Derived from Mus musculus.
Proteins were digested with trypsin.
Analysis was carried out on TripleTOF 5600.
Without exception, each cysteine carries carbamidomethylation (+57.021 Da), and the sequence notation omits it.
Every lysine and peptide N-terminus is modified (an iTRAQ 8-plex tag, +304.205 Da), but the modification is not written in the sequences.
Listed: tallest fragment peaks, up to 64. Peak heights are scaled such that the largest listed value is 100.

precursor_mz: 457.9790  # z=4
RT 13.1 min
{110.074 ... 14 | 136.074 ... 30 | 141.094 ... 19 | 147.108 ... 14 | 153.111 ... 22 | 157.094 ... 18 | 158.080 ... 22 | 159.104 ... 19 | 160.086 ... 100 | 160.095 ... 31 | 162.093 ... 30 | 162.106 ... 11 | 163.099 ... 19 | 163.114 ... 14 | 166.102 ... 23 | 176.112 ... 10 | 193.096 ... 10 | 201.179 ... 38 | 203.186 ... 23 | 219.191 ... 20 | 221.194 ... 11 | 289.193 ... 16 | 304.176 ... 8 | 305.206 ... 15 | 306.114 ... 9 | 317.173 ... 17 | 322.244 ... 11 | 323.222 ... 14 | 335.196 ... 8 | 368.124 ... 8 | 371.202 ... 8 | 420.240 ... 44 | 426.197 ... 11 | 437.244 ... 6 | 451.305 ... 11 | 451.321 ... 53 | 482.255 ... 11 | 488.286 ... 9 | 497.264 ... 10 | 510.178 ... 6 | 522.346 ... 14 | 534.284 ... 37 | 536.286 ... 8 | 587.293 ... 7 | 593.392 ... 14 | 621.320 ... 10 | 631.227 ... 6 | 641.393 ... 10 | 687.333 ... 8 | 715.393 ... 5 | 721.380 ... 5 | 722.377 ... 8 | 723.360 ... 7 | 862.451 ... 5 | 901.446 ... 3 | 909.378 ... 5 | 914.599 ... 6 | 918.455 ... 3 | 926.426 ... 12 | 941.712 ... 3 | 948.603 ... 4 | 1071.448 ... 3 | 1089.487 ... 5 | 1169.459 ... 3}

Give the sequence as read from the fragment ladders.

In neutral form, the 4+ precursor at m/z 457.9790 has a mass of 1827.887 Da.

The y series goes from the C-terminus, and its starting value is water plus a proton (19.018):
y1 451.321: +432.303 = K(+304.21)
y2 522.346: +71.025 = A
y3 593.392: +71.046 = A
MH+ minus the last y ion: 1235.50 = an open gap

b ladder as read from the N-terminus, with a proton (1.007) as the base:
b1 420.240: +419.233 = D with the terminal +304.21
b2 534.284: +114.044 = N
b3 621.320: +87.036 = S
b 926.426: +305.106 = an open gap
b 1089.487: +163.061 = Y

Joining the ladders at b 1089.487 and y 593.392: 147.02 = M(+15.99)

These steps get as far as DNS[305.106 Da]YM[Oxidation]AAK, leaving the gaps open.

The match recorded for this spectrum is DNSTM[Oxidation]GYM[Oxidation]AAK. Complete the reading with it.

305.106 Da is TM[Oxidation]G, whose residues add up to 305.105.
Whole peptide: calculated 1827.896 Da, measured 1827.887.

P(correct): 99%
Labelled peaks: 136.074 is Y immonium, 306.114 is int. TM[Oxidation]G, 420.240 is b_1, 451.321 is y_1, 522.346 is y_2, 534.284 is b_2, 593.392 is y_3, 621.320 is b_3, 909.378 is b_6-17, 926.426 is b_6, 1089.487 is b_7